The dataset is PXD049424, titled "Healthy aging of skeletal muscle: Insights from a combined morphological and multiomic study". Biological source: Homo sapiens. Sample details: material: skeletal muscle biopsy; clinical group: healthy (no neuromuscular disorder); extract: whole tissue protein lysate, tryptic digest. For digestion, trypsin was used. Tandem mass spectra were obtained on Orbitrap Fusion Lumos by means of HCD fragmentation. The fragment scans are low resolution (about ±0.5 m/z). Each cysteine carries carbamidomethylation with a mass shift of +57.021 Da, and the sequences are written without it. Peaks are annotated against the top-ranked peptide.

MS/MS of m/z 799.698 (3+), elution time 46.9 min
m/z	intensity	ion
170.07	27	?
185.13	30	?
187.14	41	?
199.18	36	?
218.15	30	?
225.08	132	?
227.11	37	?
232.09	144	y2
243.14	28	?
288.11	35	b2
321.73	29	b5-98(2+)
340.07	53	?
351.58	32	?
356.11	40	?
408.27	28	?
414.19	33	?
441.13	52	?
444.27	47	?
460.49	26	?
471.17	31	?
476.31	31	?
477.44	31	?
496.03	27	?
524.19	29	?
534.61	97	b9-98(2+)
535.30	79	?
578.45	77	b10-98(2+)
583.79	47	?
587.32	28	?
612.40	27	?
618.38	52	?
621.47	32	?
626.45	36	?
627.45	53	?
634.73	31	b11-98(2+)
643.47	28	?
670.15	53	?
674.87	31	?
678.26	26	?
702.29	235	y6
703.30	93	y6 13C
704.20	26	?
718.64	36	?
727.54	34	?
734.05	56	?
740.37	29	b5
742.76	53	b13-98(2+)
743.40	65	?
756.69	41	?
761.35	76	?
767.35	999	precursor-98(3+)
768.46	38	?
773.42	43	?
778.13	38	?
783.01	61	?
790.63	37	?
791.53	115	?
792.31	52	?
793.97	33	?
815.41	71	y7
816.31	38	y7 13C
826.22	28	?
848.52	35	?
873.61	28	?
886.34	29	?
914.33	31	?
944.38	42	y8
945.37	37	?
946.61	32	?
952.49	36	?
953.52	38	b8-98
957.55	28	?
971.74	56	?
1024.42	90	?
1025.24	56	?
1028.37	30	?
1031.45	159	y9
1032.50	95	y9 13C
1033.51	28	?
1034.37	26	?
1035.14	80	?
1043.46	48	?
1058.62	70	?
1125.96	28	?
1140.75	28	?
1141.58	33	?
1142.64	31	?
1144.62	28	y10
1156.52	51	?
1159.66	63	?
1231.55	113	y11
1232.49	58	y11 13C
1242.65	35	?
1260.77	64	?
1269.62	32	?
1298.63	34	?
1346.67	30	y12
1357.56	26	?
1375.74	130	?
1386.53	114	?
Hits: {"RMS[Phospho]REPTLDSISELPEEDGR": "75%", "RMSREPT[Phospho]LDSISELPEEDGR": "15%"}
The site of the modification is ambiguous.
Organism: Homo sapiens
Neutral mass: 2396.072 Da